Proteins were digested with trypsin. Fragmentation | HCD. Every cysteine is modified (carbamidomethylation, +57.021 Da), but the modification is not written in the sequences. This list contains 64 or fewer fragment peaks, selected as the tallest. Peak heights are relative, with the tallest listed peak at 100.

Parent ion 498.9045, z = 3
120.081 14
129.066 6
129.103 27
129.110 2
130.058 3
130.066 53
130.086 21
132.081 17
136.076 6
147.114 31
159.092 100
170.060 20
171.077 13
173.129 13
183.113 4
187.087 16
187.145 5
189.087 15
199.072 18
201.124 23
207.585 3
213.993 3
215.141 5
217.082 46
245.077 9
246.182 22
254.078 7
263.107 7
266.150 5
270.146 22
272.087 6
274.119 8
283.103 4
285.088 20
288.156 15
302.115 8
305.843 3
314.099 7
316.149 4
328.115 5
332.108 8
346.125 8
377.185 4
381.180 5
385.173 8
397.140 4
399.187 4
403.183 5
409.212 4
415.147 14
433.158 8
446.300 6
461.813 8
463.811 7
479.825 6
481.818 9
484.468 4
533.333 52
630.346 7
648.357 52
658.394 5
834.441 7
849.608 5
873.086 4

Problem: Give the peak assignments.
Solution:
147.114	y1
246.182	y2
446.300	y4
533.333	y5
648.357	y6
834.441	y7
217.082	b2
346.125	b3
433.158	b4
129.103	y1-H2O
130.086	y1-NH3
215.141	y4-NH3++
630.346	y6-H2O
409.212	y7-NH3++
199.072	b2-H2O
328.115	b3-H2O
415.147	b4-H2O
189.087	a2
173.129	internal SL-CO
183.113	internal SL-H2O
201.124	internal SL
245.077	internal DE
270.146	internal SSL-H2O
274.119	internal DW-CO
288.156	internal SSL
302.115	internal DW
314.099	internal DES-H2O
316.149	internal SLD
332.108	internal DES
403.183	internal DSSL
159.092	imm(W)

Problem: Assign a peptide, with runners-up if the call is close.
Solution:
  TDESLDWDSSLVK - secure

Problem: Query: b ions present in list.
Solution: b2, b3 and b4.